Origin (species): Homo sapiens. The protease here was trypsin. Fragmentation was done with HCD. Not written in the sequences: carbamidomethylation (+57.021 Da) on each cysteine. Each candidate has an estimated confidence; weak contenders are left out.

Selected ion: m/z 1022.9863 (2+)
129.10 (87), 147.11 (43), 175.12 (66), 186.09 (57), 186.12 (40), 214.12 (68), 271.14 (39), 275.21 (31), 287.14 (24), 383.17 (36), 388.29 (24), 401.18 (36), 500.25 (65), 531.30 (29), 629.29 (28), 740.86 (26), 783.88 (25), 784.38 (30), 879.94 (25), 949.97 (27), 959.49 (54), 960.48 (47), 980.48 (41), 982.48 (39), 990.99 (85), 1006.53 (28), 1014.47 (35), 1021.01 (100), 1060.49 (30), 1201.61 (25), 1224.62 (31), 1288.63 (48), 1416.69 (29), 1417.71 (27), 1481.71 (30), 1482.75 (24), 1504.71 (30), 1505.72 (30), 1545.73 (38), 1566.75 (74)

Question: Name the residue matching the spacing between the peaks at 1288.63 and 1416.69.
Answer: Spacing 128.06 -> glutamine (Q), residue mass 128.06.

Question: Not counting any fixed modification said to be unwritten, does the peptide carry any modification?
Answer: Yes, this peptide carries oxidation on M10 and oxidation on M12.

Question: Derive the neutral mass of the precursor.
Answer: Using (m/z − 1.00728) × 2, the mass is 2043.958 Da.

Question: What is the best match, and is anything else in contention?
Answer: NATNVEQSFM[+15.9949]TM[+15.9949]AAEIKK [firm, 99%]

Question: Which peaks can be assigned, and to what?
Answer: 129.10 -> y1-H2O, 990.99 -> precursor-CH4SO(2+), 500.25 -> b5, 186.09 -> b2, 1288.63 -> y11, 147.11 -> y1, 1545.73 -> y13, 383.17 -> b4-H2O, 401.18 -> b4, 1014.47 -> precursor-NH3(2+), 275.21 -> y2, 1416.69 -> y12, 629.29 -> b6, 879.94 -> y15(2+), 1201.61 -> y10, 287.14 -> b3, 388.29 -> y3

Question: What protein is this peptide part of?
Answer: Ras-related protein Rab-1A (RAB1A, P62820), residues 157 to 174.

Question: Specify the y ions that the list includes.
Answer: y1, y2, y3, y10, y11, y12, y13 and y15.